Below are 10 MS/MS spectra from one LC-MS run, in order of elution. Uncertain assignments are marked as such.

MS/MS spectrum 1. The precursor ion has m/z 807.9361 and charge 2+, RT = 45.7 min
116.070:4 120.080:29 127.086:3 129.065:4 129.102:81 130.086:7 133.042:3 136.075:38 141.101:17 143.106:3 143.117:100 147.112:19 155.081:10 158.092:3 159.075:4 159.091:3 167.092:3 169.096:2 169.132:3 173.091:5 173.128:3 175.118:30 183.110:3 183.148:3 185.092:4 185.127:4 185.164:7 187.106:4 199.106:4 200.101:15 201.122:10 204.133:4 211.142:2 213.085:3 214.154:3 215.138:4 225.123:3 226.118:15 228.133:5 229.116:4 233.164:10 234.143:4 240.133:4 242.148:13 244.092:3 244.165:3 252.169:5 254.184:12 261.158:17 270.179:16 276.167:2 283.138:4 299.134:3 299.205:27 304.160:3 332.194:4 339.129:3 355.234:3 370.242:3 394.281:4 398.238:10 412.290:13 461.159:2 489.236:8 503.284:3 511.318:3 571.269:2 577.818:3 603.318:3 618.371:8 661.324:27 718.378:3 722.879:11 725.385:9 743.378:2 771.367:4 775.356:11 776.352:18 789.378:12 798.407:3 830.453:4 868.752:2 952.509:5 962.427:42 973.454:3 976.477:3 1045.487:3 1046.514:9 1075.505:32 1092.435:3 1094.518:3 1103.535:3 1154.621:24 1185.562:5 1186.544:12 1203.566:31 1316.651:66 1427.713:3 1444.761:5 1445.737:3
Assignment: [Carbamidomethyl]-IKLQIWDTAGQER
How sure: very likely
Modified residues: carbamidomethylation on the N-terminus | Formula: C71H115N21O22 | Intensity explained: 47% | Cleavages seen: 10 of 12
Fragment matches:
m/z 129.065: int. AG
m/z 143.117: a1
m/z 155.081: int. TA-H2O
m/z 158.092: y1-NH3
m/z 159.091: immonium W
m/z 173.091: int. TA
m/z 175.118: y1
m/z 214.154: int. LQ-CO
m/z 242.148: int. LQ
m/z 299.205: b2
m/z 304.160: y2
m/z 355.234: int. LQI
m/z 370.242: int. KLQ
m/z 394.281: b3-H2O
m/z 412.290: b3
m/z 489.236: y4
m/z 661.324: y6
m/z 722.879: y12^2+
m/z 776.352: y7
m/z 962.427: y8
m/z 1075.505: y9
m/z 1185.562: y10-H2O
m/z 1186.544: y10-NH3
m/z 1203.566: y10
m/z 1316.651: y11
m/z 1427.713: y12-NH3
m/z 1444.761: y12

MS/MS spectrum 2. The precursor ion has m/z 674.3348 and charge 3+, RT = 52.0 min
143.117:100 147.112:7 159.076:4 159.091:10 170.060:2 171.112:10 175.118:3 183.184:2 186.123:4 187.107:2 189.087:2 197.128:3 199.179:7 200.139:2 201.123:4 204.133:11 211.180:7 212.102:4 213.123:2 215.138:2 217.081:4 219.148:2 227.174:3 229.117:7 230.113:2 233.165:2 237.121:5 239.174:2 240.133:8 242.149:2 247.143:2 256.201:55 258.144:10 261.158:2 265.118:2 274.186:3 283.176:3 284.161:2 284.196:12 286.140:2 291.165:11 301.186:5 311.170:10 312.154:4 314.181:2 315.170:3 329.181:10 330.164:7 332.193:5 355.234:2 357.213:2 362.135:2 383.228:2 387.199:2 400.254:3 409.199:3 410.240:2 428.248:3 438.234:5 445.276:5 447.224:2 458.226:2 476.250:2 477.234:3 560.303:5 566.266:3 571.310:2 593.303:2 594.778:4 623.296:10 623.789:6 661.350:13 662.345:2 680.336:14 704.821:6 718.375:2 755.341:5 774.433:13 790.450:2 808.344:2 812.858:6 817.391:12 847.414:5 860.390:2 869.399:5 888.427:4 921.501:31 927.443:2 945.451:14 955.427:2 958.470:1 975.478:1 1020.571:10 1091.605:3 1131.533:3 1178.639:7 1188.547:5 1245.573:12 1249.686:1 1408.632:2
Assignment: [Carbamidomethyl]-IIIDTYGGWGAHGGGAFSGK
How sure: very likely
Modified residues: carbamidomethylation on the N-terminus | Formula: C92H133N25O27 | Intensity explained: 59% | Cleavages seen: 16 of 19 | Species: Phaeodactylum tricornutum
Fragment matches:
m/z 143.117: a1
m/z 147.112: y1
m/z 159.091: immonium W
m/z 171.112: b1
m/z 186.123: y2-H2O
m/z 187.107: y2-NH3
m/z 189.087: int. DT-CO
m/z 199.179: int. II-CO
m/z 201.123: int. ID-CO
m/z 204.133: y2
m/z 217.081: int. DT
m/z 227.174: int. II
m/z 229.117: int. ID
m/z 237.121: int. TY-CO
m/z 256.201: a2
m/z 265.118: int. TY
m/z 284.196: b2
m/z 291.165: y3
m/z 312.154: int. IDT-H2O
m/z 330.164: int. IDT
m/z 409.199: y9^2+
m/z 438.234: y4
m/z 566.266: y12^2+
m/z 594.778: y13^2+
m/z 680.336: y8
m/z 704.821: y15^2+
m/z 755.341: y16^2+
m/z 812.858: y17^2+
m/z 817.391: y9
m/z 860.390: y18-H2O^2+
m/z 869.399: y18^2+
m/z 888.427: y10
m/z 927.443: y11-H2O
m/z 945.451: y11
m/z 1131.533: y12
m/z 1188.547: y13
m/z 1245.573: y14
m/z 1408.632: y15

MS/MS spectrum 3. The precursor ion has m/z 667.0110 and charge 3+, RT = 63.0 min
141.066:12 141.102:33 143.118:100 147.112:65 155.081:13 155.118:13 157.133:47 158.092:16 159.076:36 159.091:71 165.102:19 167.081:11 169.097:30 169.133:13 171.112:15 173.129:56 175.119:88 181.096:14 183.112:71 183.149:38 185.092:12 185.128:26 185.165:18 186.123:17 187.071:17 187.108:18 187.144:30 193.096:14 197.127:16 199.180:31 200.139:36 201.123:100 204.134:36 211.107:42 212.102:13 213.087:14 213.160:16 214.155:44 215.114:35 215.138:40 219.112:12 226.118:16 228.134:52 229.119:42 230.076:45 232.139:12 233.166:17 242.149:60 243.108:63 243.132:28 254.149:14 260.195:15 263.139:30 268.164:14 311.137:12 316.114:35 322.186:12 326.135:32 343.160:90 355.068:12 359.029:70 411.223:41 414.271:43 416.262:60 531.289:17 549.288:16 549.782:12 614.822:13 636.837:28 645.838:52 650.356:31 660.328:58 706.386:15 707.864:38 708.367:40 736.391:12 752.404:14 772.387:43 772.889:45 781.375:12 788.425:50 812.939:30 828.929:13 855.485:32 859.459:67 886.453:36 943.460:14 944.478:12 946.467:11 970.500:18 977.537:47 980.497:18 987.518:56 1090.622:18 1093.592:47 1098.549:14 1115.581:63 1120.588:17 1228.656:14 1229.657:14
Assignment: LNDLEDALQQAKED[Carbamidomethyl]LAR
How sure: long shot
Fragment matches:
m/z 158.092: y1-NH3
m/z 175.119: y1
m/z 200.139: a2
m/z 211.107: b2-NH3
m/z 228.134: b2
m/z 316.114: int. EDA
m/z 326.135: b3-NH3
m/z 343.160: b3
m/z 531.289: y4
m/z 549.288: y9-H2O^2+
m/z 549.782: y9-NH3^2+
m/z 650.356: y11^2+
m/z 660.328: y5
m/z 707.864: y12^2+
m/z 708.367: y12^2+ iso1
m/z 772.387: y13^2+
m/z 772.889: y13^2+ iso1
m/z 788.425: y6
m/z 828.929: y14^2+
m/z 859.459: y7
m/z 886.453: y15^2+
m/z 943.460: y16^2+
m/z 970.500: y8-NH3
m/z 987.518: y8
m/z 1098.549: y9-NH3
m/z 1115.581: y9
m/z 1228.656: y10
m/z 1229.657: y10 iso1

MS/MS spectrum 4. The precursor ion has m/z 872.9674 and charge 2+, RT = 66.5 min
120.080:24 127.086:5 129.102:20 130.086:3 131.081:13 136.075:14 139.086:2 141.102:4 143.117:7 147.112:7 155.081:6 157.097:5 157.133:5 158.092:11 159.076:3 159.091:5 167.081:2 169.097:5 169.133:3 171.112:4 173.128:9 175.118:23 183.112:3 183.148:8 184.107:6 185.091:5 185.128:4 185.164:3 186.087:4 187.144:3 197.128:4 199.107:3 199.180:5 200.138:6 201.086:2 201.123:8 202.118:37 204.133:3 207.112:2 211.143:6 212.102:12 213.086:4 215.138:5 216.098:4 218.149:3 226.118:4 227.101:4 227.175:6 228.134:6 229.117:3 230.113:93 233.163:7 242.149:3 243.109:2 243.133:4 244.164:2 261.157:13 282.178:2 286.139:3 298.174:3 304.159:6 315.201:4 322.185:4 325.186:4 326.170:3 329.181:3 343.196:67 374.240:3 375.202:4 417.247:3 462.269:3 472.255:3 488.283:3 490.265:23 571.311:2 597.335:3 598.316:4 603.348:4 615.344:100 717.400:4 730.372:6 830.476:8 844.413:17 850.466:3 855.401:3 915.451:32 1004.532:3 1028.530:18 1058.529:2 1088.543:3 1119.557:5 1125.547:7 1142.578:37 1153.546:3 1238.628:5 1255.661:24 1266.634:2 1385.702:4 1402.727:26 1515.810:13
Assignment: [Carbamidomethyl]-TALFLNLANDPTIER
How sure: very likely
Modified residues: carbamidomethylation on the N-terminus | Formula: C77H125N21O25 | Intensity explained: 77% | Cleavages seen: 13 of 14 | Species: Phaeodactylum tricornutum
Fragment matches:
m/z 120.080: immonium F
m/z 131.081: a1
m/z 157.133: int. AL-CO
m/z 158.092: y1-NH3
m/z 159.076: b1
m/z 171.112: int. PT-CO
m/z 175.118: y1
m/z 185.091: int. DP-CO
m/z 185.128: int. AL
m/z 186.087: int. AN
m/z 187.144: int. TI-CO
m/z 197.128: int. TI-H2O
m/z 199.107: int. PT
m/z 200.138: int. LN-CO
m/z 202.118: a2
m/z 212.102: b2-H2O
m/z 213.086: int. DP
m/z 215.138: int. TI
m/z 228.134: int. LN
m/z 230.113: b2
m/z 233.163: int. LF-CO
m/z 243.133: int. IE
m/z 261.157: int. LF
m/z 304.159: y2
m/z 315.201: a3
m/z 325.186: b3-H2O
m/z 343.196: b3
m/z 374.240: int. LFL
m/z 375.202: int. FLN
m/z 417.247: y3
m/z 462.269: a4
m/z 472.255: b4-H2O
m/z 488.283: int. LFLN
m/z 490.265: b4
m/z 597.335: y5-H2O
m/z 598.316: y5-NH3
m/z 603.348: b5
m/z 615.344: y5
m/z 730.372: y6
m/z 830.476: b7
m/z 844.413: y7
m/z 915.451: y8
m/z 1028.530: y9
m/z 1125.547: y10-NH3
m/z 1142.578: y10
m/z 1238.628: y11-NH3
m/z 1255.661: y11
m/z 1385.702: y12-NH3
m/z 1402.727: y12
m/z 1515.810: y13

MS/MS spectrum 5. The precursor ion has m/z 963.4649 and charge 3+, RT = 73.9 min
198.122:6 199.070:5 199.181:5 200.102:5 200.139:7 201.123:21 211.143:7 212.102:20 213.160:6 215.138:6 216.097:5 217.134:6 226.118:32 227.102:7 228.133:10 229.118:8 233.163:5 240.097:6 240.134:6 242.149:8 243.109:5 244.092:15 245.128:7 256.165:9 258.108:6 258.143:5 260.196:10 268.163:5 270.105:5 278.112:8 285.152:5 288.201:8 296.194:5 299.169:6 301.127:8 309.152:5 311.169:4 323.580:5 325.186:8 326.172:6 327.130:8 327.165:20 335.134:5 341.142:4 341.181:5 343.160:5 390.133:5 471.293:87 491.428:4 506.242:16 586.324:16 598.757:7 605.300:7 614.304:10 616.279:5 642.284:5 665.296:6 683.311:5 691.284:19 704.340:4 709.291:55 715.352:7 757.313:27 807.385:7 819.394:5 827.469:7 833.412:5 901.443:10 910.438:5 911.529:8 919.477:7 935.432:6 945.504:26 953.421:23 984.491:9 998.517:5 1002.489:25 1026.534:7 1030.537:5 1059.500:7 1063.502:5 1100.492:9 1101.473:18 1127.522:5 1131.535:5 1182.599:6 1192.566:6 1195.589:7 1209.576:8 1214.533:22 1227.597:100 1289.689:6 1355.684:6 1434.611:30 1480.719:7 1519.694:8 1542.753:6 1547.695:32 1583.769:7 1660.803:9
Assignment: HYSYGTPFFNYGLIPQTWEDPNLK isolated at M+1
How sure: near certain
Modified residues: none | Formula: C138H187N31O38 | Intensity explained: 63% | Cleavages seen: 14 of 23 | Species: Phaeodactylum tricornutum
Fragment matches:
m/z 198.122: int. PQ-CO
m/z 200.139: int. NL-CO
m/z 211.143: int. IP
m/z 212.102: int. PN
m/z 217.134: int. PF-CO
m/z 226.118: int. PQ
m/z 228.133: int. NL
m/z 245.128: int. PF
m/z 260.196: y2
m/z 278.112: int. NY
m/z 285.152: y5-NH3^2+
m/z 301.127: b2
m/z 325.186: int. PNL
m/z 327.130: int. DPN
m/z 327.165: int. PQT
m/z 335.134: int. NYG
m/z 471.293: y4
m/z 506.242: int. PFFN
m/z 586.324: y5
m/z 598.757: b10-H2O^2+
m/z 605.300: y10-H2O^2+
m/z 614.304: y10^2+
m/z 642.284: int. PQTWE
m/z 691.284: b6-H2O
m/z 709.291: b6
m/z 715.352: y6
m/z 757.313: int. PQTWED
m/z 901.443: y7
m/z 953.421: b8
m/z 984.491: y8-H2O
m/z 1002.489: y8
m/z 1100.492: b9
m/z 1209.576: y10-H2O
m/z 1214.533: b10
m/z 1227.597: y10
m/z 1434.611: b12
m/z 1519.694: a13
m/z 1547.695: b13
m/z 1660.803: b14

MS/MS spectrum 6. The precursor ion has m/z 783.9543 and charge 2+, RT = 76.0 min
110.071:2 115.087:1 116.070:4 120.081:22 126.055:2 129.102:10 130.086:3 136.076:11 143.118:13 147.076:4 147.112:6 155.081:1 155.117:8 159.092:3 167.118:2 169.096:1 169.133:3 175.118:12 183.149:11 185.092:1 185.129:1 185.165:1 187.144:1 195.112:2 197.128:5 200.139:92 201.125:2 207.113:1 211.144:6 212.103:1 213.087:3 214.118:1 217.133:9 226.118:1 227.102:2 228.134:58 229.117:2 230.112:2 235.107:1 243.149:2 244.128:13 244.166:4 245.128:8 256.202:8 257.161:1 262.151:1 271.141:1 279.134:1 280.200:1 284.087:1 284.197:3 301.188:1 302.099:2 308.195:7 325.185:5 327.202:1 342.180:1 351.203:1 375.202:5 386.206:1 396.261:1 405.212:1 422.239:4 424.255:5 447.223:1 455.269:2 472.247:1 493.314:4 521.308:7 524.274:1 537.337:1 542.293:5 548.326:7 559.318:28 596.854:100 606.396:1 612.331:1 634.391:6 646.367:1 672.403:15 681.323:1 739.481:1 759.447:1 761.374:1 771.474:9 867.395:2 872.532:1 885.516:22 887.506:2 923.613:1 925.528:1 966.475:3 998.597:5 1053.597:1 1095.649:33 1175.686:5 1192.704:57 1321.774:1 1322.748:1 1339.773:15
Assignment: [Carbamidomethyl]-GIFPPINVLPSLSR
How sure: likely
Fragment matches:
m/z 120.081: immonium F
m/z 167.118: int. PP-CO
m/z 175.118: y1
m/z 183.149: int. PI-CO
m/z 185.092: int. PS
m/z 195.112: int. PP
m/z 200.139: a2
m/z 201.125: int. SL
m/z 211.144: int. PI
m/z 214.118: int. NV
m/z 217.133: int. FP-CO
m/z 228.134: b2
m/z 245.128: int. FP
m/z 262.151: y2
m/z 308.195: int. PPI
m/z 325.185: int. PIN
m/z 327.202: int. INV
m/z 342.180: int. FPP
m/z 375.202: b3
m/z 422.239: int. PPIN
m/z 424.255: int. PINV
m/z 521.308: int. PPINV
m/z 537.337: int. PINVL
m/z 542.293: y5-NH3
m/z 548.326: y10^2+
m/z 559.318: y5
m/z 596.854: y11^2+
m/z 634.391: int. PPINVL
m/z 672.403: y6
m/z 771.474: y7
m/z 885.516: y8
m/z 998.597: y9
m/z 1095.649: y10
m/z 1175.686: y11-NH3
m/z 1192.704: y11
m/z 1322.748: y12-NH3
m/z 1339.773: y12

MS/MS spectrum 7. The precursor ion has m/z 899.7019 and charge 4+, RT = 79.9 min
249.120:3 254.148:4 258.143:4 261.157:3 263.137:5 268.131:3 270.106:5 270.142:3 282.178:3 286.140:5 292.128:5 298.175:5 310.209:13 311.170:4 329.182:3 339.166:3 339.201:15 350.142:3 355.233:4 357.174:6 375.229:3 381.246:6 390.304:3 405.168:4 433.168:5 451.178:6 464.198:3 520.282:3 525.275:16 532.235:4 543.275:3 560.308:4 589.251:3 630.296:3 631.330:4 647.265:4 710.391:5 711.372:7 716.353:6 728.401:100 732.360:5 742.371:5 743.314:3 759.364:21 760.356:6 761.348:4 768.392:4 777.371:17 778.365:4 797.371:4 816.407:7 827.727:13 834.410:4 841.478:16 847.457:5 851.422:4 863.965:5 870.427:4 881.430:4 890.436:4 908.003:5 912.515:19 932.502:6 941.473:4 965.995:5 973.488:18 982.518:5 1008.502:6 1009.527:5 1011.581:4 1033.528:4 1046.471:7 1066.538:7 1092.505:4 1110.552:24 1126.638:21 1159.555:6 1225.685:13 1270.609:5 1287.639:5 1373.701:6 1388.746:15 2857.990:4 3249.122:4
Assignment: EASYVNIPVIAFC[Carbamidomethyl]DSDSPLQYVDVAIPANNKGK isolated at M+1
How sure: very likely
Modified residues: carbamidomethylation on C13 | Formula: C160H248N40O52S | Intensity explained: 56% | Cleavages seen: 12 of 32 | Species: Phaeodactylum tricornutum
Fragment matches:
m/z 263.137: int. YV
m/z 270.106: b3-H2O
m/z 282.178: int. AIP
m/z 292.128: int. QY
m/z 298.175: int. SPL
m/z 310.209: int. IPV
m/z 339.201: int. PLQ
m/z 381.246: int. PVIA
m/z 433.168: b4-H2O
m/z 451.178: b4
m/z 525.275: int. PANNK
m/z 532.235: b5-H2O
m/z 543.275: y5-NH3
m/z 560.308: y5
m/z 647.265: b6-NH3
m/z 711.372: y7-NH3
m/z 716.353: int. PLQYVD
m/z 728.401: y7
m/z 759.364: b7-H2O
m/z 777.371: b7
m/z 841.478: y8
m/z 863.965: y16^2+
m/z 912.515: y9
m/z 973.488: b9
m/z 1008.502: y19^2+
m/z 1011.581: y10
m/z 1225.685: y12
m/z 1287.639: b12-NH3
m/z 1388.746: y13

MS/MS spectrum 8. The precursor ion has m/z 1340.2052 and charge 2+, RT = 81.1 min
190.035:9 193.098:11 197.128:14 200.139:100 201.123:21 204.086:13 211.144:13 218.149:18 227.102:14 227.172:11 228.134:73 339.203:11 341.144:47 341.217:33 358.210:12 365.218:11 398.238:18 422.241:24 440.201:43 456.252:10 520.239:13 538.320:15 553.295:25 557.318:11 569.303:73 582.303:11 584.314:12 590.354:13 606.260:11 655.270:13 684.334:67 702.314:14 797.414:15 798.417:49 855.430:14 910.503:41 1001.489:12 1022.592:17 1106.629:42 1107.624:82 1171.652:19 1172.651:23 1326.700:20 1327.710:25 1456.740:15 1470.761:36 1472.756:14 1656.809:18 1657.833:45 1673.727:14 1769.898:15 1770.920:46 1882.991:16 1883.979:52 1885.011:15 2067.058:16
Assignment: DLKPENVLISN[Deamidated]EGYPVIIDFGFAK
How sure: likely
Fragment matches:
m/z 200.139: y2-H2O
m/z 201.123: a2
m/z 218.149: y2
m/z 339.203: b3-H2O
m/z 341.144: int. PEN
m/z 365.218: y3
m/z 422.241: y4
m/z 538.320: int. PVIID
m/z 553.295: int. PENVL
m/z 569.303: y5
m/z 684.334: y6
m/z 797.414: y7
m/z 910.503: y8
m/z 1022.592: b9
m/z 1106.629: y10
m/z 1326.700: y12
m/z 1327.710: y12 iso1
m/z 1657.833: y15
m/z 1769.898: b16
m/z 1770.920: y16
m/z 1882.991: b17
m/z 1883.979: y17

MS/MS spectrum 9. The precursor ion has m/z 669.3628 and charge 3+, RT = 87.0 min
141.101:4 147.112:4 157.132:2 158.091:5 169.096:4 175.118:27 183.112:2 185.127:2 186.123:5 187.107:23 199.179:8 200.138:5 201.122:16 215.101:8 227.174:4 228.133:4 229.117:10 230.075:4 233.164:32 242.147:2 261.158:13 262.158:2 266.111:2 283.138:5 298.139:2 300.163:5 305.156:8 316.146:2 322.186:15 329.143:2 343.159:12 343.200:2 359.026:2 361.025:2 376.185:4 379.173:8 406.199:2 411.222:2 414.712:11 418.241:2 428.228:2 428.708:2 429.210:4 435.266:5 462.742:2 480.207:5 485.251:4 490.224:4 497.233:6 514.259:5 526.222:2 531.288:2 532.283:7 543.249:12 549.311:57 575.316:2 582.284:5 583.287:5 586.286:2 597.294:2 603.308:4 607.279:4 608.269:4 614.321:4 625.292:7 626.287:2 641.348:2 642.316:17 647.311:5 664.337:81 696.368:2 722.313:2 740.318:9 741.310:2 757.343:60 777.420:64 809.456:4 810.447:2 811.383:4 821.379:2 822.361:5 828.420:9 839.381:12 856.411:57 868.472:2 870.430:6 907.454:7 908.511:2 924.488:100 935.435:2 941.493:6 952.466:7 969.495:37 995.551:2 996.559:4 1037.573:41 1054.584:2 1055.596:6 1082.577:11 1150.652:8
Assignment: DVNK[Carbamidomethyl]QDVLLFIDNIFR
How sure: likely
Next best: [Carbamidomethyl]-DVNKQDVLLFIDNIFR, long shot
The doubt is over which residue is modified.
Species: Phaeodactylum tricornutum
Fragment matches for the first candidate:
m/z 158.091: y1-NH3
m/z 175.118: y1
m/z 187.107: a2
m/z 199.179: int. LL-CO
m/z 200.138: int. NI-CO
m/z 201.122: int. ID-CO
m/z 215.101: b2
m/z 227.174: int. LL
m/z 228.133: int. NI
m/z 229.117: int. ID
m/z 230.075: int. DN
m/z 233.164: int. LF-CO
m/z 261.158: int. LF
m/z 300.163: int. NK[Carbamidomethyl]
m/z 305.156: y2-NH3
m/z 322.186: y2
m/z 329.143: b3
m/z 343.159: int. QDV
m/z 376.185: int. FID
m/z 379.173: b6^2+
m/z 418.241: y3-NH3
m/z 428.708: b7^2+
m/z 429.210: int. K[Carbamidomethyl]QD
m/z 435.266: y3
m/z 485.251: b8^2+
m/z 490.224: int. FIDN
m/z 497.233: b4-NH3
m/z 514.259: b4
m/z 532.283: y4-NH3
m/z 543.249: int. NK[Carbamidomethyl]QD
m/z 549.311: y4
m/z 614.321: a5
m/z 625.292: b5-NH3
m/z 642.316: b5
m/z 647.311: y5-NH3
m/z 664.337: y5
m/z 740.318: b6-NH3
m/z 757.343: b6
m/z 777.420: y6
m/z 828.420: a7
m/z 839.381: b7-NH3
m/z 856.411: b7
m/z 907.454: y7-NH3
m/z 924.488: y7
m/z 941.493: a8
m/z 952.466: b8-NH3
m/z 969.495: b8
m/z 1037.573: y8
m/z 1054.584: a9
m/z 1082.577: b9
m/z 1150.652: y9

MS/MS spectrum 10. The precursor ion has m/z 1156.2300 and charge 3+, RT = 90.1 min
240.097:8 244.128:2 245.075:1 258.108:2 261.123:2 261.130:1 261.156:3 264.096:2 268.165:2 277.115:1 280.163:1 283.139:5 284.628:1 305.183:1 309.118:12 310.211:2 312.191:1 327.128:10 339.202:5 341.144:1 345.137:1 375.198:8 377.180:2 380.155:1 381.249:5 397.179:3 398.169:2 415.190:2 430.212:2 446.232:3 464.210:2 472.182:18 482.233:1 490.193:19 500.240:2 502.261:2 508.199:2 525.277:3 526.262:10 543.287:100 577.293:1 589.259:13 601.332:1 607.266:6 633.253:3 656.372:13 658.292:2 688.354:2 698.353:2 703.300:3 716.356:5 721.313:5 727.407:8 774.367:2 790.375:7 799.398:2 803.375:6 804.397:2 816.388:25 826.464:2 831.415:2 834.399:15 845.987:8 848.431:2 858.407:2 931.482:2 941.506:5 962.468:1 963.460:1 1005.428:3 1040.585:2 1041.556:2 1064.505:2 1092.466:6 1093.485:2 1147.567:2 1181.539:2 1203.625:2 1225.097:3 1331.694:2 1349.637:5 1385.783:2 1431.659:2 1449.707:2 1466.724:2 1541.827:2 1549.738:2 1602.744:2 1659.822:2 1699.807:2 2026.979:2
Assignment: [Carbamidomethyl]-EASYVNIPVIAFC[Carbamidomethyl]DSDSPLQYVDVAIPANNK
How sure: toss-up
Next best: E[Carbamidomethyl]ASYVNIPVIAFC[Carbamidomethyl]DSDSPLQYVDVAIPANNK, long shot
The doubt is over which residue is modified.
Fragment matches for the first candidate:
m/z 240.097: b2-H2O
m/z 244.128: y2-NH3
m/z 258.108: b2
m/z 261.156: y2
m/z 283.139: int. PAN
m/z 310.211: int. IPV
m/z 327.128: b3-H2O
m/z 339.202: int. PLQ
m/z 345.137: b3
m/z 375.198: y3
m/z 377.180: int. YVN
m/z 381.249: int. PVIA
m/z 397.179: int. PANN
m/z 446.232: y4
m/z 464.210: int. SYVN
m/z 490.193: b4-H2O
m/z 502.261: int. PLQY
m/z 508.199: b4
m/z 526.262: y5-NH3
m/z 543.287: y5
m/z 589.259: b5-H2O
m/z 601.332: int. PLQYV
m/z 607.266: b5
m/z 656.372: y6
m/z 703.300: b6-H2O
m/z 716.356: int. PLQYVD
m/z 721.313: b6
m/z 727.407: y7
m/z 816.388: b7-H2O
m/z 826.464: y8
m/z 834.399: b7
m/z 941.506: y9
m/z 1040.585: y10
m/z 1203.625: y11
m/z 1331.694: y12
m/z 1541.827: y14

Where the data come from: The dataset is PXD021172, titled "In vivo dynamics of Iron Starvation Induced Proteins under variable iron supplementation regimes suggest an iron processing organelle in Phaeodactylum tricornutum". The sample analysed here came from Phaeodactylum tricornutum. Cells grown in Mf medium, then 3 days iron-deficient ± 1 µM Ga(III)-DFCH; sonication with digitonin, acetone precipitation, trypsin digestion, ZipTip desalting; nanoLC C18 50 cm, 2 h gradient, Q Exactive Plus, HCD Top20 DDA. Sample details: material: cells. The protease used was trypsin. Spectrometer: Q Exactive Plus.